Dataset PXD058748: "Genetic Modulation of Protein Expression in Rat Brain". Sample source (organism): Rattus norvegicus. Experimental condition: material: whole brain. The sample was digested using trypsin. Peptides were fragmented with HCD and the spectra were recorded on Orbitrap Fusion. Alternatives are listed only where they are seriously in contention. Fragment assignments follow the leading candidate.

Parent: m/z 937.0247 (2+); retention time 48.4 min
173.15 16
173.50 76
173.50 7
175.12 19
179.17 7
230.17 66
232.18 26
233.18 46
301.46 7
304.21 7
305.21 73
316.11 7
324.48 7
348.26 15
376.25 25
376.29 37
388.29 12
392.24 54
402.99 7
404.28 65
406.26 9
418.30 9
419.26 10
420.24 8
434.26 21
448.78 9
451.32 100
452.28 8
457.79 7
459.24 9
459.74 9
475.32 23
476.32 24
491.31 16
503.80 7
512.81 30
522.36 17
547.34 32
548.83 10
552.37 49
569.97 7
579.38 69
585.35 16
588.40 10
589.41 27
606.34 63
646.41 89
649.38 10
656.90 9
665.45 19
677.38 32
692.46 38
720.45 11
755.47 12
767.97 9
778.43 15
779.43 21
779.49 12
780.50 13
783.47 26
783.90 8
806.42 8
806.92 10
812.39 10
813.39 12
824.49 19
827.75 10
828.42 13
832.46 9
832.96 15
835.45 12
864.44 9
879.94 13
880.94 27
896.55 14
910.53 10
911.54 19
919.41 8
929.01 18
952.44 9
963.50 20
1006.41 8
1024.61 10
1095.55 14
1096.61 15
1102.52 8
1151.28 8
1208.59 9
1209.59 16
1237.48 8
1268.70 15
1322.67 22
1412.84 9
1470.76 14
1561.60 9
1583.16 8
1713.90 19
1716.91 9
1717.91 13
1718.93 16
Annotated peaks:
mz,ion
305.21,whole tag
376.29,a(1)
404.28,b(1)
451.32,y(1)
491.31,b(2)
552.37,y(2)
606.34,b(3)
649.38,a(4)
665.45,y(3)
677.38,b(4)
778.43,b(5)
779.49,y(4)
835.45,b(6)
910.53,y(5)
963.50,b(7)
1208.59,b(9)
Peptide candidates:
1. [TMTpro]-VSDATGQMNLTK[TMTpro]: strong
Mods: a TMTpro tag on the N-terminus and a TMTpro tag on K12
Monoisotopic mass: 1872.0272 Da
Precursor error: +4.1 ppm
Cleavages seen: 11 of 11
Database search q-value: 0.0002
Species: Rattus norvegicus
Neutral mass: 1872.035 Da